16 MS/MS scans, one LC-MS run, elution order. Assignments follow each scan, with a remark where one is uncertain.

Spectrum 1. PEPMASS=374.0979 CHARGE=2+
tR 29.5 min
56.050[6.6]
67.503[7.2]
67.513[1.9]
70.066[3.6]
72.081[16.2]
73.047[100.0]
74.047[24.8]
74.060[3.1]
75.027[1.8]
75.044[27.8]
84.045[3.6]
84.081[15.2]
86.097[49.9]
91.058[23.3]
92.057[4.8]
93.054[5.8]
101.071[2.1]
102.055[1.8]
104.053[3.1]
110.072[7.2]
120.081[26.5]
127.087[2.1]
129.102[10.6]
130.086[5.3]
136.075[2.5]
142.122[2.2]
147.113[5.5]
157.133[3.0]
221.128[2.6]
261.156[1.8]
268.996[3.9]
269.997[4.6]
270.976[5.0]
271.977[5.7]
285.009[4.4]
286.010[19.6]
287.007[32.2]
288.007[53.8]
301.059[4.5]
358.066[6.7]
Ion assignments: nothing assigned
Candidate: no peptide assigned

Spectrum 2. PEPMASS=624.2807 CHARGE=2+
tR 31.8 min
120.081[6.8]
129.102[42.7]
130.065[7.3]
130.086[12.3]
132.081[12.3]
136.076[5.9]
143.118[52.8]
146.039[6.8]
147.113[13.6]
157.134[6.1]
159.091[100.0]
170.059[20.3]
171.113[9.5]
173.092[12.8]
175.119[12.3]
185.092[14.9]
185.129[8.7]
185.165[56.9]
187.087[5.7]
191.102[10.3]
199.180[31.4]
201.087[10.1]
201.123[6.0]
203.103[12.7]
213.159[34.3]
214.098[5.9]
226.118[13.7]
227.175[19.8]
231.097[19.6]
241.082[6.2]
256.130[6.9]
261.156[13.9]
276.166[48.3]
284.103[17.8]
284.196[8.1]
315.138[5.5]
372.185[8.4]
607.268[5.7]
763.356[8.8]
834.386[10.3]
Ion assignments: 147.113 [y1]; 261.156 [y2]; 171.113 [b2]; 129.102 [y1-H2O]; 130.086 [y1-NH3]; 372.185 [y3-H2O]; 143.118 [a2]; 159.091 [imm W]
Candidate: GIWNEEEENK
Conf.: weak

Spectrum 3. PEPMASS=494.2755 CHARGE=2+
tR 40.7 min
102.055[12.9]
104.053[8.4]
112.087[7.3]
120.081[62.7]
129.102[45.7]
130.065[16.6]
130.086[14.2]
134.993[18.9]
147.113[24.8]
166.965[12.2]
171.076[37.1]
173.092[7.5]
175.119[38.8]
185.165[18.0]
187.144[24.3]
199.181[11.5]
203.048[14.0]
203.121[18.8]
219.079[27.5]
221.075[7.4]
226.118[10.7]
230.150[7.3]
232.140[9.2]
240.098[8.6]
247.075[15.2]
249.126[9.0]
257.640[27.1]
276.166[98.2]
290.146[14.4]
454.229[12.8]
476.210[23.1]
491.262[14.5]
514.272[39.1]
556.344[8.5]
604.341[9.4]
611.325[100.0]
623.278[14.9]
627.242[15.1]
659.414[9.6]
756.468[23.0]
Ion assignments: nothing assigned
Candidate: unknown

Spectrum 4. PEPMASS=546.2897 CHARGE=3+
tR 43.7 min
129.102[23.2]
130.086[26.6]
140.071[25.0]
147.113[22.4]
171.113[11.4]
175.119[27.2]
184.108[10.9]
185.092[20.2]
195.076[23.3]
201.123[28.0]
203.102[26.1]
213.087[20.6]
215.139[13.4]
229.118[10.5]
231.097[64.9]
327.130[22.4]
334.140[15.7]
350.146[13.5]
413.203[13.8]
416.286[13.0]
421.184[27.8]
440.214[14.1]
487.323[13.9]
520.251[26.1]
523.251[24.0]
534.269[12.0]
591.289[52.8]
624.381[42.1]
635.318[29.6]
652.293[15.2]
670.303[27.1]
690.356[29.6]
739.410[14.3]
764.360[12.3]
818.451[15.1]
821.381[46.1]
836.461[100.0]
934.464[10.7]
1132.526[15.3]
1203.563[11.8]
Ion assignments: 147.113 [y1]; 416.286 [y4]; 487.323 [y5]; 624.381 [y6]; 739.410 [y7]; 836.461 [y8]; 129.102 [y1-H2O]; 130.086 [y1-NH3]; 818.451 [y8-H2O]; 213.087 [b2-NH3]; 327.130 [b3-H2O]; 440.214 [b4-H2O]; 670.303 [b6-H2O]; 1132.526 [b10-H2O]; 1203.563 [b11-H2O]; 350.146 [int(PDH)]; 421.184 [int(PDHA)]; 520.251 [int(PDHAV)]; 591.289 [int(PDHAVA)]
Candidate: QTDITEIPDHAVAVK
Conf.: strong
Mods: none
Chemical formula: C71H117N19O25
Protein match: Acetate kinase (ackA, A0A0B6ANN3)
Protein's organism: Priestia megaterium
Order not fixed by the main ion series: Q1-I7, V12-V14

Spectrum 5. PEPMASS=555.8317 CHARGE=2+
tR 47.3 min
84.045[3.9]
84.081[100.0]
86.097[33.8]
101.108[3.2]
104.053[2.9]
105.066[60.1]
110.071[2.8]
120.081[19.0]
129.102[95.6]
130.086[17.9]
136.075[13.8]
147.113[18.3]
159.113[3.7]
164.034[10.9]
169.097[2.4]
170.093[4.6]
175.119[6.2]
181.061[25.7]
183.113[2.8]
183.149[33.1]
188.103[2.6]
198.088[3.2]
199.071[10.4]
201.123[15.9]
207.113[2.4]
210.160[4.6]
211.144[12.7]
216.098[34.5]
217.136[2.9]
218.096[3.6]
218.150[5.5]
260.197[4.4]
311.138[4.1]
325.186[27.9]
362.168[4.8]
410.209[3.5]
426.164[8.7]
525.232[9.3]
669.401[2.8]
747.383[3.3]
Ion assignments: 147.113 [y1]; 260.197 [y2]; 669.401 [y5]; 129.102 [y1-H2O]; 130.086 [y1-NH3]; 210.160 [b2-H2O]; 211.144 [b2-NH3]; 101.108 [a1]; 410.209 [int(FYV)]; 426.164 [int(DFY)]; 525.232 [int(VDFY)]; 84.081 [imm K-NH3]; 86.097 [imm L/I]; 120.081 [imm F]; 136.075 [imm Y]
Candidate: KVVDFYVIK
Conf.: moderate

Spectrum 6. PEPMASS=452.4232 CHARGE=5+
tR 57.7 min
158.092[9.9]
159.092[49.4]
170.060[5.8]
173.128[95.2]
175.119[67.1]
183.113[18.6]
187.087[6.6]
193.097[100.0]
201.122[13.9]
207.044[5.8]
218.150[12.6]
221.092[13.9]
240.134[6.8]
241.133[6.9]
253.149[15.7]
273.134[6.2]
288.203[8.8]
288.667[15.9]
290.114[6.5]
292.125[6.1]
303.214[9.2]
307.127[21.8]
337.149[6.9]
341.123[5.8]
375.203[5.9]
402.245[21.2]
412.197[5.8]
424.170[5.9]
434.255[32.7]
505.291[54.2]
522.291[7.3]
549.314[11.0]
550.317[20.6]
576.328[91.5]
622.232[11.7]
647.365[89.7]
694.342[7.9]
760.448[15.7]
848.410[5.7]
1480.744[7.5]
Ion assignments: nothing assigned
Candidate: unidentified

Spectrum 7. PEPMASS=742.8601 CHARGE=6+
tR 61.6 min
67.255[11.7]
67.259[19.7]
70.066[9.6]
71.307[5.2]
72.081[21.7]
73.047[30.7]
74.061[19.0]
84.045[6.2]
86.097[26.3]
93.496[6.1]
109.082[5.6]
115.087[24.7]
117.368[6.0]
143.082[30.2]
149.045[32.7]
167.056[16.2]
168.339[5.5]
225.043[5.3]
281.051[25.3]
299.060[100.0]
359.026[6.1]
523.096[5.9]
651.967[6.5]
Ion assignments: nothing assigned
Candidate: unknown

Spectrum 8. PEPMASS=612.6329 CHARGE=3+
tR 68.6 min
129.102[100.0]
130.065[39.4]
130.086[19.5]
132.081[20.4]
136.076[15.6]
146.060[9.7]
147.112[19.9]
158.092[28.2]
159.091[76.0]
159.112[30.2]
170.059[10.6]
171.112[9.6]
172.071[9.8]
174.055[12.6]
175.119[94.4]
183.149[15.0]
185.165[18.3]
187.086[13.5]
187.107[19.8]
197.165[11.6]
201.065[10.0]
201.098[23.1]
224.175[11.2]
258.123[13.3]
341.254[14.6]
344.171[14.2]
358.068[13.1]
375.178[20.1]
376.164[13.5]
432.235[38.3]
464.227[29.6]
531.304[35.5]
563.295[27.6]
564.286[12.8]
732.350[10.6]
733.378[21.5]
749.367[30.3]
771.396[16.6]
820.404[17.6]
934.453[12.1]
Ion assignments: nothing assigned
Candidate: not identified

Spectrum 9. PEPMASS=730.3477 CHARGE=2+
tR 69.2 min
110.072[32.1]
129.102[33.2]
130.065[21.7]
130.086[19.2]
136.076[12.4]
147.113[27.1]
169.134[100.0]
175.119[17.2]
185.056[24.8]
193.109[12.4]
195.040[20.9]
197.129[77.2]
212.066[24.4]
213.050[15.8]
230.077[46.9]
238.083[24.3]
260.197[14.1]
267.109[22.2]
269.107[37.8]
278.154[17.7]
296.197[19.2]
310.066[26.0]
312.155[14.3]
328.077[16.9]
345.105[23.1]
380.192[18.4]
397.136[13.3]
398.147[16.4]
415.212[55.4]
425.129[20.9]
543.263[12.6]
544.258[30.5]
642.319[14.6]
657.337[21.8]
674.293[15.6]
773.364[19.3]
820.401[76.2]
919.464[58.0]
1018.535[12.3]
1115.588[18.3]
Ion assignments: 147.113 [y1]; 278.154 [y2]; 415.212 [y3]; 544.258 [y4]; 657.337 [y5]; 820.401 [y6]; 919.464 [y7]; 1018.535 [y8]; 1115.588 [y9]; 230.077 [b2]; 345.105 [b3]; 129.102 [y1-H2O]; 130.086 [y1-NH3]; 212.066 [b2-H2O]; 213.050 [b2-NH3]; 328.077 [b3-NH3]; 425.129 [b4-NH3]; 169.134 [int(PV-CO)]; 197.129 [int(PV)]; 267.109 [int(EH)]; 269.107 [int(HM)]; 296.197 [int(PVV)]; 312.155 [int(DPV)]; 380.192 [int(LEH)]; 398.147 [int(EHM)]; 110.072 [imm H]; 136.076 [imm Y]
Candidate: DNDPVVYLEHMK
Conf.: very strong
Mods: none
Chemical formula: C64H98N16O21S
Protein match: Pyruvate dehydrogenase E1 component subunit beta (pdhB, A0A0B6ARG6)
Protein's organism: Priestia megaterium
Order not fixed by the main ion series: D1-N2

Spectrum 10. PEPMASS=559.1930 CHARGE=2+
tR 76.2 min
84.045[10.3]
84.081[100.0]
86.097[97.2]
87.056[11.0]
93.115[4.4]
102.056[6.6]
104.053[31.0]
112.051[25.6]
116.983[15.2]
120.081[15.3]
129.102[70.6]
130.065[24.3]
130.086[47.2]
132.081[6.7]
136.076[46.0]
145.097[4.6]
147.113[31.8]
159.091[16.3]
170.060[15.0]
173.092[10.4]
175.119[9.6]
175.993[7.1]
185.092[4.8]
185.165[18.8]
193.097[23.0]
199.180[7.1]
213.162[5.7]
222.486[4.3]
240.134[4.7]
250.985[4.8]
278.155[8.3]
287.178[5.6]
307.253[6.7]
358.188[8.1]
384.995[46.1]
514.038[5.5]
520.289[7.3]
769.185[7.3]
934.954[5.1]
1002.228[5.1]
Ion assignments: nothing assigned
Candidate: none found

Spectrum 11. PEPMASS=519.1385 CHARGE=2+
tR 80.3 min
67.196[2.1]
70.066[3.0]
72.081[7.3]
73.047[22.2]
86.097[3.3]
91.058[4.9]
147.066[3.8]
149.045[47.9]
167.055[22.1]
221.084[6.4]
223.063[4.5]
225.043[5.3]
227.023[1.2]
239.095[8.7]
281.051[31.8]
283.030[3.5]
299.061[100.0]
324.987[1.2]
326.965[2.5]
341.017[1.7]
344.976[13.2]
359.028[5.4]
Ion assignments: nothing assigned
Candidate: unassigned

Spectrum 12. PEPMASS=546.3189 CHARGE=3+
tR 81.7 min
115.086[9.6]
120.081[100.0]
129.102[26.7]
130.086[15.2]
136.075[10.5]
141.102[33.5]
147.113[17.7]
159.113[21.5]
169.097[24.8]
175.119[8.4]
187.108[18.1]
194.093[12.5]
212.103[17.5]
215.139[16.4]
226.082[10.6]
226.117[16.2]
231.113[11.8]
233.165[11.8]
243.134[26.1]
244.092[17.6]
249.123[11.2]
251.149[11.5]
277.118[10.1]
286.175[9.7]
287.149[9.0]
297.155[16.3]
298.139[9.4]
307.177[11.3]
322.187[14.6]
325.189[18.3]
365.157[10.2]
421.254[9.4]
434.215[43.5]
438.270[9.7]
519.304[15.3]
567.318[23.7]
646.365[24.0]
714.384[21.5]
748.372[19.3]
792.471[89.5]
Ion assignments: 147.113 [y1]; 792.471 [y7]; 129.102 [y1-H2O]; 130.086 [y1-NH3]; 212.103 [b2-H2O]; 325.189 [b3-H2O]; 438.270 [b4-H2O]; 567.318 [b5-H2O]; 714.384 [b6-H2O]; 297.155 [int(PQA)]; 322.187 [int(AHI)]; 421.254 [int(AHIV)]; 434.215 [int(PQAH)]; 646.365 [int(PQAHIV)]; 120.081 [imm F]
Candidate: QTILEFIPQAHIVK
Conf.: weak

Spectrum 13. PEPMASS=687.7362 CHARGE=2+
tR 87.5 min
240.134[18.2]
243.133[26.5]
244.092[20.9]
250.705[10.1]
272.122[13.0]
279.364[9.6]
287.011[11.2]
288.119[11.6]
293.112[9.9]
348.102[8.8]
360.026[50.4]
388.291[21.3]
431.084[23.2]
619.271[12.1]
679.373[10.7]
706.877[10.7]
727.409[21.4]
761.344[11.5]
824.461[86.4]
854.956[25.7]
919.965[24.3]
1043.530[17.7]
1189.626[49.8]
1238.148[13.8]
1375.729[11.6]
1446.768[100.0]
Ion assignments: nothing assigned
Candidate: no reliable match

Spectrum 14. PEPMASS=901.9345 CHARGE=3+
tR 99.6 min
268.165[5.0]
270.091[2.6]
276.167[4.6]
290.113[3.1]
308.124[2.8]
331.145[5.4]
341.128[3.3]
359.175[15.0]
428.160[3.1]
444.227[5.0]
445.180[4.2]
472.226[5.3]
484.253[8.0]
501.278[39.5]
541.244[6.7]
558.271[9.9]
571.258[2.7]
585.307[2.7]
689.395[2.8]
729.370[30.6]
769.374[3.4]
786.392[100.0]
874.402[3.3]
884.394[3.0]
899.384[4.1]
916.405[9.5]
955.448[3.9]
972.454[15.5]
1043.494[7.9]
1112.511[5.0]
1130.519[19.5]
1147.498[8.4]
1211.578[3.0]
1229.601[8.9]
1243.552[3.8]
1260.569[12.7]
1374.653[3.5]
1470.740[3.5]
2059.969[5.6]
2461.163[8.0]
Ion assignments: nothing assigned
Candidate: no confident match

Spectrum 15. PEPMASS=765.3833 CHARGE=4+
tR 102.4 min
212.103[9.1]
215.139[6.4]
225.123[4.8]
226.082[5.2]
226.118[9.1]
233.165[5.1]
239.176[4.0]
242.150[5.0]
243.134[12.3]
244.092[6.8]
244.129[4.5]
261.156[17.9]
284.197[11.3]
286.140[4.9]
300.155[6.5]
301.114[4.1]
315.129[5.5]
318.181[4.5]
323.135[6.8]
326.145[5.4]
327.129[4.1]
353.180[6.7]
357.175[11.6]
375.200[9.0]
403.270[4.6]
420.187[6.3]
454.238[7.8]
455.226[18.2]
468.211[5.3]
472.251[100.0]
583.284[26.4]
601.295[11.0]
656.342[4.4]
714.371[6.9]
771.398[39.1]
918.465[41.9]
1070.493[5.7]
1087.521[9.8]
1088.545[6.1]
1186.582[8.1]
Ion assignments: 261.156 [y2]; 375.200 [y3]; 472.251 [y4]; 601.295 [y5]; 714.371 [y6]; 771.398 [y7]; 918.465 [y8]; 284.197 [b3]; 1087.521 [b10]; 1186.582 [b11]; 244.129 [y2-NH3]; 454.238 [y4-H2O]; 455.226 [y4-NH3]; 583.284 [y5-H2O]; 656.342 [b6-NH3]; 1070.493 [b10-NH3]; 212.103 [int(PN)]; 215.139 [int(EI-CO)]; 225.123 [int(EI-H2O)]; 226.082 [int(EN-H2O)]; 242.150 [int(LQ)]; 243.134 [int(EI)]; 244.092 [int(EN)]; 286.140 [int(VGE)]; 300.155 [int(GEI)]; 301.114 [int(NGE)]; 315.129 [int(QDA)]; 318.181 [int(AVF)]; 326.145 [int(PNN)]; 357.175 [int(LQD)]
Candidate: VALFNQNGENVGEIELQDAVFGIEPNNK
Conf.: strong
Mods: none
Chemical formula: C134H208N36O46
Protein match: Large ribosomal subunit protein uL4 (rplD, A0A0B6AFX0)
Protein's organism: Priestia megaterium
Order not fixed by the main ion series: V1-L3, F4-N10, G12-V20, N27-K28

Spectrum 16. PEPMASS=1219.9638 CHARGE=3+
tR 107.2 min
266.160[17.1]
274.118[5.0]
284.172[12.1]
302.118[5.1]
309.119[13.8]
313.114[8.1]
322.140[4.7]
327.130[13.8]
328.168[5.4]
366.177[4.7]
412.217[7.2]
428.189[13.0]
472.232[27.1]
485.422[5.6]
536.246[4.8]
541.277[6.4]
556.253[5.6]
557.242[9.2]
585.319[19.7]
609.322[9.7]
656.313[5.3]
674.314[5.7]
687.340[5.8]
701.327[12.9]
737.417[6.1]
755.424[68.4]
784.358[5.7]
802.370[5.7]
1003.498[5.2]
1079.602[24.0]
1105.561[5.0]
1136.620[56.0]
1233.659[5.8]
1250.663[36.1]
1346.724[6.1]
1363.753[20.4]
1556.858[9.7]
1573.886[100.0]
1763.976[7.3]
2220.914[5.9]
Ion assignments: 284.172 [y2]; 472.232 [y4]; 585.319 [y5]; 755.424 [y7]; 1079.602 [y10]; 1136.620 [y11]; 1250.663 [y12]; 1363.753 [y13]; 1573.886 [y15]; 266.160 [y2-H2O]; 1346.724 [y13-NH3]; 1556.858 [y15-NH3]; 701.327 [b7-H2O]; 802.370 [b8-H2O]
Candidate: DLQGGTFTITNGGVFGSLMSTPILNGPQVGILGMHK
Conf.: strong
Mods: none
Chemical formula: C162H261N43O49S2
Protein match: Dihydrolipoyllysine-residue succinyltransferase component of 2-oxoglutarate dehydrogenase complex (sucB, A0A0B6AH74)
Protein's organism: Priestia megaterium
Order not fixed by the main ion series: D1-T21, P22-I23, P27-V29, G30-I31, G33-M34, H35-K36

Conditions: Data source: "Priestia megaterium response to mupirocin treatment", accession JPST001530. Sample organism: Priestia megaterium NBRC 15308 = ATCC 14581. Recorded for this sample: strain: NBRC 15308 (ATCC 14581). Proteins were cut into peptides with trypsin. Instrument: Q Exactive.